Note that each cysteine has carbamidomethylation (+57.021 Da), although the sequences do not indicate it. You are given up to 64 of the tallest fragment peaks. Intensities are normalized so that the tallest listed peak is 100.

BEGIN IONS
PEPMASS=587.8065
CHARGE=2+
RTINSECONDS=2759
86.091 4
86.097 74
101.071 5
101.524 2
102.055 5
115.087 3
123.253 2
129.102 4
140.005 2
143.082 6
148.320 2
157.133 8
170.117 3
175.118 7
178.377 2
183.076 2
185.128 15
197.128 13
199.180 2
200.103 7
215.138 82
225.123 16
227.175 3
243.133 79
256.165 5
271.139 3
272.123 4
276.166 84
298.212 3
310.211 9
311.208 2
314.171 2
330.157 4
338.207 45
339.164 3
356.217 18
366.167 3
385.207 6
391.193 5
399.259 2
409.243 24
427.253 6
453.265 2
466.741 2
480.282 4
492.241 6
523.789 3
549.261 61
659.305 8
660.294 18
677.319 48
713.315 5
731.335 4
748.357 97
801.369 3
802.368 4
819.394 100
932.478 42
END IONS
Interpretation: ELLAAQGTDTR
Posterior probability: 0.99
Elemental formula: C48H83N15O19; Calculated monoisotopic mass: 1173.5990 Da; Error: -0.4 ppm; Taxon: Bacillus atrophaeus; Observed mass: 1173.598 Da
Assigned peaks: y8+ (819.394), y7+ (748.357), y2+ (276.166), a2+ (215.138), b2+ (243.133), immonium L/I (86.097), y5+ (549.261), y6+ (677.319), b3-H2O+ (338.207), y9+ (932.478), b4-H2O+ (409.243), y6-NH3+ (660.294), b3+ (356.217), b2-H2O+ (225.123), LA internal (185.128), LA-CO internal (157.133), y6-H2O+ (659.305), y1+ (175.118), AQ internal (200.103), AA internal (143.082), b4+ (427.253), y4+ (492.241), LAA internal (256.165), y3+ (391.193), a1+ (102.055), immonium Q (101.071), b5-H2O+ (480.282), y7-NH3+ (731.335), y6-H2O++ (330.157), y8-NH3+ (802.368), y6++ (339.164), AAQ internal (271.139), y7-NH3++ (366.167), LL internal (227.175), AA-CO internal (115.087), LLA internal (298.212), y9++ (466.741), LL-CO internal (199.180), a4+ (399.259)

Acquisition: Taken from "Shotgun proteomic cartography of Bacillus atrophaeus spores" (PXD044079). The sample under study is from Bacillus atrophaeus ATCC 9372. The peptides come from proteins digested with trypsin. Analysis was carried out on Q Exactive HF.